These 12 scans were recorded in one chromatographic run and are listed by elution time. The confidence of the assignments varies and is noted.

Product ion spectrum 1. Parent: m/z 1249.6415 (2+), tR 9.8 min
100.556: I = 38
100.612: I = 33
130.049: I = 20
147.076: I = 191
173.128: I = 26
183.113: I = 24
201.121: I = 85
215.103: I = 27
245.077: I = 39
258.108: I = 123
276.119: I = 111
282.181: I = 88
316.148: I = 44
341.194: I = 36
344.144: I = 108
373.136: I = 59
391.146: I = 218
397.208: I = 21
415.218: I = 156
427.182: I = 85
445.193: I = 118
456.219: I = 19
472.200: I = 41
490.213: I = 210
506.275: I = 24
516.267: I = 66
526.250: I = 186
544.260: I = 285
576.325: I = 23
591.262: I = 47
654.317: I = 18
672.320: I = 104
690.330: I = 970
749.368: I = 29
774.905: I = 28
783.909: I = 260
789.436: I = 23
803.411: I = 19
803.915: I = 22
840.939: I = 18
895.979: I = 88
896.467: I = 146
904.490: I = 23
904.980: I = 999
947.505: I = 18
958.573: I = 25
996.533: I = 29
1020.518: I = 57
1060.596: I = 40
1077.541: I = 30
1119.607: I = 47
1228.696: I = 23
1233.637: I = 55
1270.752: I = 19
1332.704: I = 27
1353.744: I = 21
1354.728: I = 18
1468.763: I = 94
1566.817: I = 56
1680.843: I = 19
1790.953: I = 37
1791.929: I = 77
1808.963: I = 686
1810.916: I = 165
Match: EQFQRNKPHVNVGTIGHVDHGK isolated at M+1
Assignment confidence: 0.50
Also possible: EQFQRN[Deamidated]KPHVNVGTIGHVDHGK [0.25]; EQFQ[Deamidated]RNKPHVNVGTIGHVDHGK [0.10]
Species: Akkermansia muciniphila
Peak assignments, assuming the first: int(VD) 215.103, b2 258.108, y3 341.194, y4 456.219, b5-NH3 672.320, y7 749.368, y15-H2O++ 774.905, y15++ 783.909, y17-H2O++ 895.979, y17-NH3++ 896.467, y17++ 904.980, y10 1020.518, y11 1119.607, y12 1233.637, y13 1332.704, y15 1566.817, y17-H2O 1790.953, y17-NH3 1791.929, y17 1808.963

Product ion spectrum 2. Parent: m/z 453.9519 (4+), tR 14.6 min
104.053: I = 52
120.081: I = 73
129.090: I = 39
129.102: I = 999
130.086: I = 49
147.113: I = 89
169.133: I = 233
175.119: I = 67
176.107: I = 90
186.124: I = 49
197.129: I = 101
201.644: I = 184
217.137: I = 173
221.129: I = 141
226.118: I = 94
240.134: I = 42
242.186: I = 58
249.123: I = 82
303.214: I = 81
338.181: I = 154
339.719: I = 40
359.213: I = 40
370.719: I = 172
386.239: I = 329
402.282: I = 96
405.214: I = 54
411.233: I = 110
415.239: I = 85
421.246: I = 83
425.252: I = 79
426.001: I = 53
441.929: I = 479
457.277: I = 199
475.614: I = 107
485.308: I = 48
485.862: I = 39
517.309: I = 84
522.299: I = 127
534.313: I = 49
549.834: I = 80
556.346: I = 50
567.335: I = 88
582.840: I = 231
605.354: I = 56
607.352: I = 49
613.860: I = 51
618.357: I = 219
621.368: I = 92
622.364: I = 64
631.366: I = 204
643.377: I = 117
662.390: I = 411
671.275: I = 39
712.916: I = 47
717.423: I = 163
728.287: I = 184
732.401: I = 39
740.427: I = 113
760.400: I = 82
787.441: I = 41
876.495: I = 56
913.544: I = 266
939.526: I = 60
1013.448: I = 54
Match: IMIDCSHGNSC[Propionamide]KDYR
Assignment confidence: 0.30
Peak assignments: imm(M) 104.053, y1 175.119, a2 217.137, y2 338.181, y12+++ 485.862, y12++ 728.287, y8 1013.448

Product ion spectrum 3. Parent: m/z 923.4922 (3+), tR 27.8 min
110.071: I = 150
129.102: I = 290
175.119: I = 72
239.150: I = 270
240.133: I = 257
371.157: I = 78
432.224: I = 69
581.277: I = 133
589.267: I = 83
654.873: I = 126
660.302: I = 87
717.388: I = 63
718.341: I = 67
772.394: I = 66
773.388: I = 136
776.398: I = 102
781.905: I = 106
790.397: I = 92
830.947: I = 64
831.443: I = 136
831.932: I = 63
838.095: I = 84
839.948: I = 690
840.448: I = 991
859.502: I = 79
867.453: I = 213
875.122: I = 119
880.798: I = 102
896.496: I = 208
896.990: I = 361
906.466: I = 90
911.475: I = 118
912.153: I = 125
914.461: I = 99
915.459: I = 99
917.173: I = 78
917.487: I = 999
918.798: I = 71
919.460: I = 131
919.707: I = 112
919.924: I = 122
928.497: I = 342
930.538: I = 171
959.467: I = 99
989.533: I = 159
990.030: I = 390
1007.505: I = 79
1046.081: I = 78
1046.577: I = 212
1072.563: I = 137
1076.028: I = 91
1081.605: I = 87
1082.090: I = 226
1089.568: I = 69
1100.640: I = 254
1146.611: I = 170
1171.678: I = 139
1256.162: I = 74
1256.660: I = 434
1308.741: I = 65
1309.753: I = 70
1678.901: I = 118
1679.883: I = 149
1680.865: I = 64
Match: QKGYEALWLPGTDHAGIATQVRVEK isolated at M+1
Assignment confidence: 0.90
Species: Akkermansia muciniphila
Stretches of unproven order: Q1-K2, G3-E5, P10-D13, G16-I17, T19-K25
Peak assignments: imm(H) 110.071, y1-H2O 129.102, b2-H2O 239.150, b2-NH3 240.133, int(PGTD) 371.157, b5-NH3 589.267, y12++ 654.873, b6-NH3 660.302, b7-H2O 772.394, b7-NH3 773.388, b7 790.397, y16-H2O++ 830.947, y16-NH3++ 831.443, y16++ 839.948, y16++ 13C 840.448, y7 859.502, y17++ 896.496, prec-NH3+++ 917.487, b17++ 919.460, y8 930.538, b8-NH3 959.467, y18++ 989.533, y18++ 13C 990.030, y19++ 1046.081, y19++ 13C 1046.577, b9-NH3 1072.563, y20++ 1081.605, b9 1089.568, y10 1100.640, y11 1171.678, y23++ 1256.162, y23++ 13C 1256.660, y12 1308.741, y12 13C 1309.753, y16 1678.901

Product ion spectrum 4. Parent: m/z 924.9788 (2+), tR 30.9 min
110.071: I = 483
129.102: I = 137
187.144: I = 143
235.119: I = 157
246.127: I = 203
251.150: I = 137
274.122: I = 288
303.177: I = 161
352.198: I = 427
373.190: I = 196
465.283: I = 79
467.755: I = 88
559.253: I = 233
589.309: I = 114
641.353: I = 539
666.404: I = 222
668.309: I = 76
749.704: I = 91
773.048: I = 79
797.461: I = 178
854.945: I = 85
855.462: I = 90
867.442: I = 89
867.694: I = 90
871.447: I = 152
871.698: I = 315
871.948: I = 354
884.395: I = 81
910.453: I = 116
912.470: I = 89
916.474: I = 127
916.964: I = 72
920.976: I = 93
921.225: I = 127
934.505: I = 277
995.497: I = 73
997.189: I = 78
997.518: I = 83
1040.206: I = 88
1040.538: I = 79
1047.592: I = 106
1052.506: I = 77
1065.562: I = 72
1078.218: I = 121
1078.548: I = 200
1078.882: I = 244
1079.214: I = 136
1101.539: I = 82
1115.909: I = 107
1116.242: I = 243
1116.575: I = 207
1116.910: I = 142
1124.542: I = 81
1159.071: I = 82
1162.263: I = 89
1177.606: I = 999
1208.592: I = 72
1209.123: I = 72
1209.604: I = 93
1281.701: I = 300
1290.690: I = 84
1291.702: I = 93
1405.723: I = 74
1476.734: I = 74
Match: C[Propionamide]VVADIPGIIEGAHNNR
Assignment confidence: 0.40
Peak assignments: imm(H) 110.071, a2 246.127, b2 274.122, b3 373.190, b5 559.253, y11++ 589.309, y6 668.309, y8 910.453, prec-NH3++ 916.474, y11 1177.606, y12 1290.690, y12 13C 1291.702, y13 1405.723, y14 1476.734

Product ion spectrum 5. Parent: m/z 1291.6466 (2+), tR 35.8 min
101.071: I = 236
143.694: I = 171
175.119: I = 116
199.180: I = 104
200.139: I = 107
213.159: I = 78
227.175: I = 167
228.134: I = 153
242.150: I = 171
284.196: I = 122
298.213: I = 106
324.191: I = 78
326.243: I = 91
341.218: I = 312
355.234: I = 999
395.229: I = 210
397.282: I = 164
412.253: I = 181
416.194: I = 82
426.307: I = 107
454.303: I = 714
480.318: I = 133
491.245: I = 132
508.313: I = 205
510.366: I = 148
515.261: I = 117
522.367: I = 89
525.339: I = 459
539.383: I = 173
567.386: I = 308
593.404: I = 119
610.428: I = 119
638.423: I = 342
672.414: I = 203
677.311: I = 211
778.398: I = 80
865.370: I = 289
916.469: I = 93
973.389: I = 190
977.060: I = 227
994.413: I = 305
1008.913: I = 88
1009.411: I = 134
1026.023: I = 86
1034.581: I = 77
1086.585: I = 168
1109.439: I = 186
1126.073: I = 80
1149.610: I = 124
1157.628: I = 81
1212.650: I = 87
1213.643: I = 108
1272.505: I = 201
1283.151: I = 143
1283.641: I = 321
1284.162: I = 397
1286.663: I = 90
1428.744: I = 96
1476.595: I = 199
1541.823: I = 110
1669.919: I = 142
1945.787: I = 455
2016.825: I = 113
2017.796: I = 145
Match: NFATVYVTENMVGHKLGEFAPTR isolated at M+1
Assignment confidence: 0.50
Also possible: NFATVYVTEN[Deamidated]MVGHKLGEFAPTR [0.05]
Peak assignments, assuming the first: y1 175.119, b4-H2O 416.194, b5-H2O 515.261, y11 1212.650, y11 13C 1213.643

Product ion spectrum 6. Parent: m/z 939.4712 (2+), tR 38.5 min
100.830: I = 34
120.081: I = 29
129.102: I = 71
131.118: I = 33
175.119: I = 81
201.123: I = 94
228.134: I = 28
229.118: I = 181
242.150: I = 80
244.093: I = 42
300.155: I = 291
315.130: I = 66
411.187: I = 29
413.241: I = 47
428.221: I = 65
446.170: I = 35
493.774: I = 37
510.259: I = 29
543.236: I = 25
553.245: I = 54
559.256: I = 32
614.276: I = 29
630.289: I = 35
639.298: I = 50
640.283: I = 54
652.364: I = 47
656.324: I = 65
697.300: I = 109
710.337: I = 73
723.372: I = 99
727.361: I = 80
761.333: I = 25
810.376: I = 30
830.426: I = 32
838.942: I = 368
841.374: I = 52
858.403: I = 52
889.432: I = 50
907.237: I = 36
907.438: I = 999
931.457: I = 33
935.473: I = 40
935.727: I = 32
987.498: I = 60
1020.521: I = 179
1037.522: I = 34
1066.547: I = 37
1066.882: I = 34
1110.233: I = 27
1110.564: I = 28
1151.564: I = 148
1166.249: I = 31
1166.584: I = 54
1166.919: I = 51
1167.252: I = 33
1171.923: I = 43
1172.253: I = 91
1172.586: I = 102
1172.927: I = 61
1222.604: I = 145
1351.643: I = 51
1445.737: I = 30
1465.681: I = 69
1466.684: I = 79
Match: DLALNEAMIPLGSC[Propionamide]TMK
Assignment confidence: 0.35
Peak assignments: y1-H2O 129.102, a2 201.123, int(LN) 228.134, b2 229.118, int(NE) 244.093, b3 300.155, int(NEA) 315.130, b4 413.241, int(NEAM) 446.170, b5-NH3 510.259, y4 553.245, int(PLGSC[Propionamide]T) 630.289, b6-NH3 639.298, y5 640.283, b6 656.324, y6 697.300, b7-NH3 710.337, b7 727.361, y7 810.376, b8-NH3 841.374, b8 858.403, y8-H2O 889.432, y8 907.438, y9 1020.521, y10 1151.564, y11 1222.604, y12 1351.643, y13 1465.681, y13 13C 1466.684

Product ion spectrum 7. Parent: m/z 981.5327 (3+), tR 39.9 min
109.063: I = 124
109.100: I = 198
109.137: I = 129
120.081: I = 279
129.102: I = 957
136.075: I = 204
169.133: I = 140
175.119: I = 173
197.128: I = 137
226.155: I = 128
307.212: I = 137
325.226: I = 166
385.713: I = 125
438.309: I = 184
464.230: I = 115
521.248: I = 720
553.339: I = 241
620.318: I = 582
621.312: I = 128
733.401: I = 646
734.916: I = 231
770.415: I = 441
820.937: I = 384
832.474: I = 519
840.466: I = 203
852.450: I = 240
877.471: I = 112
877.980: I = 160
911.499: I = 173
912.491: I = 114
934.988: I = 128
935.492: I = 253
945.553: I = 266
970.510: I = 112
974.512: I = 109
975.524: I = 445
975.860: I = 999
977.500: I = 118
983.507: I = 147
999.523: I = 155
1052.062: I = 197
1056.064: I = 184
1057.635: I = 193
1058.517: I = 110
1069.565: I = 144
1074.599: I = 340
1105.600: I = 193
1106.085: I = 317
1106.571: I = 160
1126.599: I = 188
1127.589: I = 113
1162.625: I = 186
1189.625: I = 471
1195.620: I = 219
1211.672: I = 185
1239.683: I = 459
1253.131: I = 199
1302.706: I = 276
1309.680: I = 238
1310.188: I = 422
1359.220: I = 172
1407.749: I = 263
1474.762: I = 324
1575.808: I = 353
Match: KPVLDC[Propionamide]IAASGLKTGDIDELVLVGGMTR
Assignment confidence: 0.70
Peak assignments: int(PV-CO) 169.133, y1 175.119, int(PV) 197.128, b2 226.155, b3-H2O 307.212, b3 325.226, b4 438.309, y4 464.230, y5 521.248, b5 553.339, y6 620.318, y7 733.401, b14++ 734.916, b16++ 820.937, y8 832.474, b7 840.466, y16++ 852.450, b17++ 877.471, b17++ 13C 877.980, b8 911.499, b18++ 934.988, b18++ 13C 935.492, y9 945.553, prec-H2O+++ 975.524, prec-NH3+++ 975.860, b19++ 999.523, y21++ 1052.062, b20++ 1056.064, b10 1069.565, y10 1074.599, b21++ 1105.600, b11 1126.599, y11 1189.625, y23++ 1195.620, b23++ 1211.672, b12 1239.683, y24++ 1253.131, y12 1302.706, y25++ 1309.680, y25++ 13C 1310.188, y26++ 1359.220, y27++ 1407.749, y14 1474.762, y15 1575.808

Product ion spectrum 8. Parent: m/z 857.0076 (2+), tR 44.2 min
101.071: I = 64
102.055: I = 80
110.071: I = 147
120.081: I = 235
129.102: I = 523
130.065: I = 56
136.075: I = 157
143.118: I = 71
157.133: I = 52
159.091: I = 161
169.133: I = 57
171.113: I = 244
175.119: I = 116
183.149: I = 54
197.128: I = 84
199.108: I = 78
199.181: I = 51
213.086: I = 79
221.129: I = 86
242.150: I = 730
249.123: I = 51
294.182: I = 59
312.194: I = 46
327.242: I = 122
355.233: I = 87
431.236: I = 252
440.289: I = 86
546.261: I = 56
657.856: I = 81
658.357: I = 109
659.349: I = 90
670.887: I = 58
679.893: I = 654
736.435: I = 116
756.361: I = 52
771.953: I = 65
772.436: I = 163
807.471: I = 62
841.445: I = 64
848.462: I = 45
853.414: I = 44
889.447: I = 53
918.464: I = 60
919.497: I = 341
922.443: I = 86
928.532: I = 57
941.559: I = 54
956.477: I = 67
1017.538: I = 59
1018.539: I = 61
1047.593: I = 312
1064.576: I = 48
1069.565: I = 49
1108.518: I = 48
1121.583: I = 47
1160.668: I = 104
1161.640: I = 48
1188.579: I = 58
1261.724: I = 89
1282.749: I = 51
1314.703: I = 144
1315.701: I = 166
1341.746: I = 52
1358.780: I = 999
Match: VAALPTIKFLLDQGAR
Assignment confidence: 0.99
Species: Akkermansia muciniphila
Stretches of unproven order: Q13-A15
Peak assignments: imm(Q) 101.071, imm(F) 120.081, a2 143.118, b2 171.113, y1 175.119, int(PT) 199.108, b3 242.150, int(LPT-H2O) 294.182, int(LPT) 312.194, b4 355.233, y4 431.236, int(PTIK) 440.289, y5 546.261, y6 659.349, y12-H2O++ 670.887, y12++ 679.893, y13++ 736.435, y14++ 771.953, y7 772.436, y15++ 807.471, y8 919.497, y9 1047.593, y10 1160.668, y11 1261.724, y12-NH3 1341.746, y12 1358.780

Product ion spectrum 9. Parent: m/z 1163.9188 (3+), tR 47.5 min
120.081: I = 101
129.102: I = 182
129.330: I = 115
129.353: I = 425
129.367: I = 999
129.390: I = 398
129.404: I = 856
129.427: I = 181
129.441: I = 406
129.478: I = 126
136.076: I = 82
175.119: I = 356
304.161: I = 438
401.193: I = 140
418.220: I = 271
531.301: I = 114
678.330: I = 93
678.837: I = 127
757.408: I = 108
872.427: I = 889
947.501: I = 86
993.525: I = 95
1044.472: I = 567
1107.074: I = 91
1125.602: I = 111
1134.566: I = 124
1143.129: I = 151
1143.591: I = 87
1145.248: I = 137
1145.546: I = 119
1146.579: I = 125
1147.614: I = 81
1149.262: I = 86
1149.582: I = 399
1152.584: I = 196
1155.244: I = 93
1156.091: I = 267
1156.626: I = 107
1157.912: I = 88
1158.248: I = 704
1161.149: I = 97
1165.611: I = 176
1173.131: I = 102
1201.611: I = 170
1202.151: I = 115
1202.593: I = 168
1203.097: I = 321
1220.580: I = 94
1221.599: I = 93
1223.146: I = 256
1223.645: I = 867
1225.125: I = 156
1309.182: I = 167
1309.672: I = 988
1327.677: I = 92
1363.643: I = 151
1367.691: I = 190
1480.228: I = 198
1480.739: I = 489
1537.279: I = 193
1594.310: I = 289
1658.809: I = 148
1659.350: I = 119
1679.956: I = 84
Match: NFRLPEDGDTPIIMVGPGTGIAPFRAFWEER isolated at M+1
Assignment confidence: 0.40
Peak assignments: imm(F) 120.081, y1 175.119, y2 304.161, b3-NH3 401.193, b3 418.220, b4 531.301, b12++ 678.330, b12++ 13C 678.837, b6 757.408, b7 872.427, b9 1044.472, prec-NH3+++ 1157.912, prec-NH3+++ 13C 1158.248, y9-NH3 1220.580, y22++ 1223.146, y22++ 13C 1223.645, y24++ 1309.182, y24++ 13C 1309.672

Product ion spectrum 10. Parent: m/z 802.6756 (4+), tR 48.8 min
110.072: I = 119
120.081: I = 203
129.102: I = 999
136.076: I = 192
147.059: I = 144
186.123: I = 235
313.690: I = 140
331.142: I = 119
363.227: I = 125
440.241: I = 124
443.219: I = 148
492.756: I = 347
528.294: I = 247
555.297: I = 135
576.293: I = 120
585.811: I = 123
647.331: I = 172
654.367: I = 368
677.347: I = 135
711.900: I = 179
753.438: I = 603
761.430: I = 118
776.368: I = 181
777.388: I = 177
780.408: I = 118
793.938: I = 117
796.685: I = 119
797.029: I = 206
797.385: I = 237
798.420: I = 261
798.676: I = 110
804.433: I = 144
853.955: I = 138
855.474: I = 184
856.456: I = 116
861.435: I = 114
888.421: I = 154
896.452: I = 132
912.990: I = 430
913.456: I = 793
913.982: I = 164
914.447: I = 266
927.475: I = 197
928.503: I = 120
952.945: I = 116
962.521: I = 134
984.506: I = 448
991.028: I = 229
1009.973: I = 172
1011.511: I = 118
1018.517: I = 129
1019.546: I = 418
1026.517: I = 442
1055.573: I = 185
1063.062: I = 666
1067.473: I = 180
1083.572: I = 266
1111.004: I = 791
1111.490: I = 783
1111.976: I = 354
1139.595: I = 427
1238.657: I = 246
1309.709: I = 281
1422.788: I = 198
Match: VGNRQVVC[Propionamide]GVSGGVDSTVLAVLLHEAGVNMR
Assignment confidence: 0.75
Peak assignments: imm(H) 110.072, a2 129.102, int(VC[Propionamide]G) 331.142, b9++ 492.756, b5 555.297, y5 576.293, b11++ 585.811, y6 647.331, b6 654.367, y13++ 711.900, b7 753.438, y14++ 761.430, y7 776.368, prec-NH3++++ 798.420, prec-NH3++++ 13C 798.676, y16++ 855.474, y17++ 912.990, b8 927.475, y18++ 962.521, b9 984.506, y19++ 991.028, y20++ 1019.546, y9 1026.517, a10 1055.573, y21++ 1063.062, b10 1083.572, y10 1139.595, y11 1238.657, y12 1309.709, y13 1422.788

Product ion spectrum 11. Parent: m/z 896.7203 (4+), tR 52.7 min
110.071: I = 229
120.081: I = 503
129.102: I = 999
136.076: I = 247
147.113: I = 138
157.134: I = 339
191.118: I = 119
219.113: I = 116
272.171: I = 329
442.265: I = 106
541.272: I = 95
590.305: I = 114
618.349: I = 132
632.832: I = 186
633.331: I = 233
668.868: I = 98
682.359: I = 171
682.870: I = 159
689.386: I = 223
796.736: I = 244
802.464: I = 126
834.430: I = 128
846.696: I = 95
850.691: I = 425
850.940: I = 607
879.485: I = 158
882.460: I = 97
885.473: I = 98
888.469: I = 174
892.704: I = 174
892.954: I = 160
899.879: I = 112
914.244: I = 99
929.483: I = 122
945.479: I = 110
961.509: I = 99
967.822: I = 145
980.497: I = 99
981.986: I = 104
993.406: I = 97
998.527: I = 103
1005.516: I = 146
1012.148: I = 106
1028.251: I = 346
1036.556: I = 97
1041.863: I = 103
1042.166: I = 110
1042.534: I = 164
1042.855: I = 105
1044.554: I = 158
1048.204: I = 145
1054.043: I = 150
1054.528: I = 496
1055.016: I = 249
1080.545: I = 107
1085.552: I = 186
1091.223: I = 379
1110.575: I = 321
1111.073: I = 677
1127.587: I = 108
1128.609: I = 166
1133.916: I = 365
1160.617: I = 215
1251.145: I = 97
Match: AIKEQLDSLEHVIFANFSHRPAITLCEELMK isolated at M+1
Assignment confidence: 0.85
Species: Akkermansia muciniphila
Stretches of unproven order: A1-E4, Q5-S8, L9-E10, A15-M30
Peak assignments: imm(H) 110.071, imm(F) 120.081, y1-H2O 129.102, y1 147.113, a2 157.134, b4 442.265, b11++ 632.832, b11++ 13C 633.331, b12++ 682.359, b8 885.473, y17++ 980.497, y18++ 1054.043, y19++ 1110.575, y19++ 13C 1111.073, b10 1127.587

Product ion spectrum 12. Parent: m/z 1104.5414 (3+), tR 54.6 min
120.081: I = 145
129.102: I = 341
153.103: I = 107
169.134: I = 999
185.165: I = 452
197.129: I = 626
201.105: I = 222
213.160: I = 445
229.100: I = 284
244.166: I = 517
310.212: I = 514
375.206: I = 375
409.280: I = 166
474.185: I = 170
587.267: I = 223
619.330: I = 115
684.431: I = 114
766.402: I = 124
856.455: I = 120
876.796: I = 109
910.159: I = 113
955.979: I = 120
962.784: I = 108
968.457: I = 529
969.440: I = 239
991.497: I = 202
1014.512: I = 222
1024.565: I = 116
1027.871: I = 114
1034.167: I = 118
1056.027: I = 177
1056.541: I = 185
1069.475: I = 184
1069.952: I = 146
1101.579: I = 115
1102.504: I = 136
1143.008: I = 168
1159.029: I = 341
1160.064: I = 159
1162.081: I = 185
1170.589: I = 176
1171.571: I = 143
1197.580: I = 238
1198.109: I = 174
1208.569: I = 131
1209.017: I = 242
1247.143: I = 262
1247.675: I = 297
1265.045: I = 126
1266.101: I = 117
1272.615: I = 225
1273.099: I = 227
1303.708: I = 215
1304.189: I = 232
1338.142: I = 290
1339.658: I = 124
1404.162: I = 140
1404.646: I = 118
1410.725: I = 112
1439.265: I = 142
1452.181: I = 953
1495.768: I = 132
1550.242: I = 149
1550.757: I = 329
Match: VLPVPMMNIIN[Ammonia-loss]GGAHSDSPIDFQEFMIMPK
Assignment confidence: 0.30
Peak assignments: imm(F) 120.081, y1-H2O 129.102, a2 185.165, b2 213.160, y2 244.166, b3 310.212, y3 375.206, b4 409.280, int(PMMN) 474.185, int(PMMNI) 587.267, y5 619.330, y6 766.402, y20++ 1102.504, y21++ 1159.029, y9 1170.589, y23++ 1272.615, y24++ 1338.142, b26-NH3++ 1404.162, y26++ 1452.181, y28++ 1550.242

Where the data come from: Sample species: Akkermansia muciniphila ATCC BAA-835. Recorded for this sample: strain: MucT (ATCC BAA-835); material: cells; medium: basal medium; treatment: vehicle control; time: 21 h. The sample was digested using trypsin. Instrument used: Orbitrap Exploris 480. Fragmentation used: HCD.